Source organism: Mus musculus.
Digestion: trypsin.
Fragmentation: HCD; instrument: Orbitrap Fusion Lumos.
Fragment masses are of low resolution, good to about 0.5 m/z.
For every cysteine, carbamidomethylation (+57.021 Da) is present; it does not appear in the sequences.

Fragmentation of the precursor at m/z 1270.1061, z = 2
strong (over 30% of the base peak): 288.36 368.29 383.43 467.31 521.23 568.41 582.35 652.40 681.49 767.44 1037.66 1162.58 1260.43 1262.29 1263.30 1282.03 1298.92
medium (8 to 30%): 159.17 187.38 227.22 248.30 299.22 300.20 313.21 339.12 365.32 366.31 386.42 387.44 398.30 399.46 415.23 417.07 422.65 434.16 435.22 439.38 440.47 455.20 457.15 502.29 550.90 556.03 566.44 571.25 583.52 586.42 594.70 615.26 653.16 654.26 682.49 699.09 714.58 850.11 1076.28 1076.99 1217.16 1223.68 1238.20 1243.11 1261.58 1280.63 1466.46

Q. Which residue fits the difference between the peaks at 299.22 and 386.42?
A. The interval measures 87.20 and matches serine (S), residue mass 87.03.

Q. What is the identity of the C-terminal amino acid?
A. K = lysine.

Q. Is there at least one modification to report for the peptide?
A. Modifications to report: none.

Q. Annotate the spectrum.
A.
- immonium W, 159.17
- y2, 248.30
- b3, 299.22
- b4-H2O, 368.29
- b4, 386.42
- y3, 434.16
- a5, 457.15
- b5-H2O, 467.31
- y4, 521.23
- b6-H2O, 568.41
- b6, 586.42
- y5, 652.40
- b7-H2O, 681.49
- y9, 1076.28
- y10, 1223.68
- y11, 1280.63
- y13, 1466.46

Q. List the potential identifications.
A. LGQSVTLVCDADGFPEPTMSWTK [0.90]

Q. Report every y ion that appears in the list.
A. y2, y3, y4, y5, y9, y10, y11 and y13.